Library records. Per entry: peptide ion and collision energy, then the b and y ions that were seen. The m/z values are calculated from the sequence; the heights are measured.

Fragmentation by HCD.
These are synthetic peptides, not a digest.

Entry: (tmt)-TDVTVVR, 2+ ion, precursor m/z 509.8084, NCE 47
175.119	100	y1
274.187	11	y2
287.190	3	y5^2
331.218	10	b1
373.256	6	y3
446.245	86	b2
474.303	7	y4
545.313	46	b3
573.372	38	y5
646.361	52	b4
688.399	6	y6
745.429	8	b5

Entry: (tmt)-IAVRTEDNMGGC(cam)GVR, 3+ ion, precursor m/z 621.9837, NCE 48
175.119	100	y1
274.187	5	y2
331.209	15	y3
335.234	6	b4^2
343.254	54	b1
385.758	3	b5^2
414.291	82	b2
450.279	10	b6^2
491.239	6	y4
507.793	43	b7^2
513.360	36	b3
548.261	11	y5
564.814	33	b8^2
605.282	35	y6
630.334	6	b9^2
658.845	10	b10^2
687.356	13	b11^2
736.323	11	y7
850.366	24	y8
965.393	8	y9
1014.578	3	b7
1094.435	2	y10
1128.621	2	b8
1195.483	5	y11

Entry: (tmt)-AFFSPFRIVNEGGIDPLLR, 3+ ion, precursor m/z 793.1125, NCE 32
175.119	10	y1
301.207	5	b1
448.276	3	b2
498.340	100	y4
541.803	4	b7^2
595.344	3	b3
647.879	2	b9^2
648.370	1	y12^2
682.376	5	b4
704.901	2	b10^2
769.422	6	b11^2
779.429	1	b5
783.472	2	y7
797.933	1	b12^2
826.443	3	b13^2
840.494	4	y8
882.985	2	b14^2
891.997	2	y16^2
940.499	73	b15^2
965.531	1	y17^2
1039.065	2	y18^2
1045.567	2	b17^2
1083.579	1	y10
1102.109	1	b18^2

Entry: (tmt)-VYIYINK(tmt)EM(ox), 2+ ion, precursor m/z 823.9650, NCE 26
166.053	14	y1
329.239	70	b1
492.302	41	b2
605.386	51	b3
652.354	6	y3
676.921	25	b7^2
741.442	100	b8^2
766.397	25	y4
768.449	31	b4
879.481	17	y5
881.533	28	b5
1042.544	33	y6
1155.628	15	y7
1318.691	36	y8

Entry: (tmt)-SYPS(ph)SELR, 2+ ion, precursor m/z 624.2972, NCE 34
175.119	55	y1
288.203	100	y2
317.202	28	b1
480.266	43	b2
504.278	11	y4